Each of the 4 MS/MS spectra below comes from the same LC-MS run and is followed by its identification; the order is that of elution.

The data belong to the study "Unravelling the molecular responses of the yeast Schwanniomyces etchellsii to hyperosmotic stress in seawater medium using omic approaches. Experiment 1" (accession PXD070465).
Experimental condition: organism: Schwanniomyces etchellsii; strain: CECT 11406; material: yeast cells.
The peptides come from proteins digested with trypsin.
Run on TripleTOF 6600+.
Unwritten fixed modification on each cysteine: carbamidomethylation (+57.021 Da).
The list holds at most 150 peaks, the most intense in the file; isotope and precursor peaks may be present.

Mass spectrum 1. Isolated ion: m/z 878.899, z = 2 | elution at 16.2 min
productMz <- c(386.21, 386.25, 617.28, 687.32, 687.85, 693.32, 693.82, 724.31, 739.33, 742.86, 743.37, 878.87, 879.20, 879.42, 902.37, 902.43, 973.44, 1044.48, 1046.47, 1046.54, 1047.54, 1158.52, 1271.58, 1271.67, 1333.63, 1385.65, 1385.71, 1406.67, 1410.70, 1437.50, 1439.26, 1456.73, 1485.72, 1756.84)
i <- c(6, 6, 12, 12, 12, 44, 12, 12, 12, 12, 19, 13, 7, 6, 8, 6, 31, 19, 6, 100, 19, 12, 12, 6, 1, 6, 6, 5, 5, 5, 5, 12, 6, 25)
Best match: GNANELNAAYAADGYSR (confidence 0.90)
Calculated monoisotopic mass: 1755.7812 Da
Share of listed intensity explained: 18%
Precursor neutral mass: 1755.783 Da
Peaks accounted for:
| m/z | ion |
|---|---|
| 739.33 | y7 |
| 973.44 | y9 |
| 1044.48 | y10 |
| 1158.52 | y11 |
| 1271.58 | y12 |

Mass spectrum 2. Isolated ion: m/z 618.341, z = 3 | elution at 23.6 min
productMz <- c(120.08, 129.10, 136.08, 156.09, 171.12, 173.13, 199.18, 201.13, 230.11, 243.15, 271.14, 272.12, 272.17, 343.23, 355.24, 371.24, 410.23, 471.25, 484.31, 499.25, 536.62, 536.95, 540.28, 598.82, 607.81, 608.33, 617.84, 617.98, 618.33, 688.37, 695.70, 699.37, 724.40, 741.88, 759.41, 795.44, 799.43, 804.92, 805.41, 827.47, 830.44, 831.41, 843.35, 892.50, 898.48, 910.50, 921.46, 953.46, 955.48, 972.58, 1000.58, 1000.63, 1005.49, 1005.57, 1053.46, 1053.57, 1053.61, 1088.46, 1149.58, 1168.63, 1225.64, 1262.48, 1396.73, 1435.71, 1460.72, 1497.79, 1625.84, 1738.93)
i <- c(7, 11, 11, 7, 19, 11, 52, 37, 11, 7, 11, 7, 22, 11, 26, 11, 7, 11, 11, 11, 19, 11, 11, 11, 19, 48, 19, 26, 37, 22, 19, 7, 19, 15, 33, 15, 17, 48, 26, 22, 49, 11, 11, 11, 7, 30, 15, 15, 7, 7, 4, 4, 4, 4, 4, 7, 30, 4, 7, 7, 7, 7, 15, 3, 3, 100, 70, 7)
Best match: TVAVIGSGPAGLAAADQLNK (confidence 0.90)
Calculated monoisotopic mass: 1852.0054 Da
Share of listed intensity explained: 19%
Precursor neutral mass: 1852.001 Da
Peaks accounted for:
| m/z | ion |
|---|---|
| 129.10 | y1-H2O |
| 173.13 | a2 |
| 272.17 | b3 |
| 484.31 | b5 |
| 688.37 | y6 |
| 759.41 | y7 |
| 830.44 | y8 |
| 892.50 | b11-H2O |
| 910.50 | b11 |
| 1005.57 | b12-H2O |
| 1053.57 | y11-H2O |
| 1168.63 | y12 |
| 1225.64 | y13 |

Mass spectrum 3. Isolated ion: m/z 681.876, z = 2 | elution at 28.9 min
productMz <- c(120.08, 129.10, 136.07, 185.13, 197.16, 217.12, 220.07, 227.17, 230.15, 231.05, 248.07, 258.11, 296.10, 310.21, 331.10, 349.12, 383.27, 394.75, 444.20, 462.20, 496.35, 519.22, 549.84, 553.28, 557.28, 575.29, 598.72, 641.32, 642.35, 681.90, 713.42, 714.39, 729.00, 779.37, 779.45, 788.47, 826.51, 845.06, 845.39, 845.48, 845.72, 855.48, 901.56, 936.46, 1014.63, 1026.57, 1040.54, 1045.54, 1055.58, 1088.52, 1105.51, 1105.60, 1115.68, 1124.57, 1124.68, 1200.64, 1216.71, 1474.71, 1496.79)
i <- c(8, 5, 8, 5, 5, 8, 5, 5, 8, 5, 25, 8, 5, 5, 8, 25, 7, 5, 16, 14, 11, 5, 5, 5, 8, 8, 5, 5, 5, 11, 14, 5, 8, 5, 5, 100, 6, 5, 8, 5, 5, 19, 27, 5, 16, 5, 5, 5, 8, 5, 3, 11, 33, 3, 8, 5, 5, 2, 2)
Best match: SCTILPQFVGLK (confidence 0.90)
Calculated monoisotopic mass: 1361.7377 Da
Share of listed intensity explained: 51%
Precursor neutral mass: 1361.737 Da
Peaks accounted for:
| m/z | ion |
|---|---|
| 120.08 | imm F |
| 220.07 | a2 |
| 227.17 | int. IL |
| 248.07 | b2 |
| 331.10 | b3-H2O |
| 349.12 | b3 |
| 444.20 | b4-H2O |
| 462.20 | b4 |
| 549.84 | y10-NH3++ |
| 557.28 | b5-H2O |
| 575.29 | b5 |
| 788.47 | y7 |
| 901.56 | y8 |
| 1014.63 | y9 |
| 1115.68 | y10 |

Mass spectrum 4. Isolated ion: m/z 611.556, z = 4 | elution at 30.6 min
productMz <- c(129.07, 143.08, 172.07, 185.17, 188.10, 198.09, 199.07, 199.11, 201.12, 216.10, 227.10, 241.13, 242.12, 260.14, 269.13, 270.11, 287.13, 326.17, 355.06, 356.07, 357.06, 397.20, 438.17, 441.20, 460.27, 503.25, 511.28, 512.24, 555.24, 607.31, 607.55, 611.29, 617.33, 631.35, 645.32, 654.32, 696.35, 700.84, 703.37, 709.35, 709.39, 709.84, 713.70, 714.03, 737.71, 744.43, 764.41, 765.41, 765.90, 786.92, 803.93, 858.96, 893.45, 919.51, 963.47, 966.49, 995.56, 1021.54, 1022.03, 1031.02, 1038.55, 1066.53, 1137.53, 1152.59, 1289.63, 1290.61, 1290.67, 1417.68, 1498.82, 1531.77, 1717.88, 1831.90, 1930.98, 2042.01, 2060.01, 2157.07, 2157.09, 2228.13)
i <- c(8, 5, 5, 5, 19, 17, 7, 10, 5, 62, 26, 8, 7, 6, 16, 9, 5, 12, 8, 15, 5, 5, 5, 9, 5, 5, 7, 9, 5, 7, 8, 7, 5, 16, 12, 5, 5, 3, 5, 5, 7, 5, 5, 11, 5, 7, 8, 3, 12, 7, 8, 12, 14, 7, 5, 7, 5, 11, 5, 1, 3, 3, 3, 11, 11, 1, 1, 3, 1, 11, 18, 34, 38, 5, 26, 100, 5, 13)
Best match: NTAPEVDSVLQHMKEFSNQIR (confidence 0.99)
Calculated monoisotopic mass: 2442.1962 Da
Share of listed intensity explained: 64%
Precursor neutral mass: 2442.195 Da
Peaks accounted for:
| m/z | ion |
|---|---|
| 188.10 | a2 |
| 198.09 | b2-H2O |
| 199.07 | b2-NH3 |
| 199.11 | int. PE-CO |
| 216.10 | b2 |
| 227.10 | int. PE |
| 269.13 | b3-H2O |
| 270.11 | b3-NH3 |
| 287.13 | b3 |
| 397.20 | int. HMK |
| 441.20 | int. PEVD |
| 511.28 | y8++ |
| 607.31 | parent-NH3++++ |
| 617.33 | y5 |
| 645.32 | y10++ |
| 700.84 | y11-NH3++ |
| 709.35 | y11++ |
| 764.41 | y6 |
| 765.41 | y6 isotope |
| 765.90 | y12++ |
| 858.96 | y14++ |
| 893.45 | y7 |
| 1021.54 | y8 |
| 1137.53 | b11-NH3 |
| 1152.59 | y9 |
| 1289.63 | y10 |
| 1417.68 | y11 |
| 1831.90 | y15 |
| 1930.98 | y16 |
| 2042.01 | y17-H2O |
| 2060.01 | y17 |
| 2157.07 | y18 |
| 2228.13 | y19 |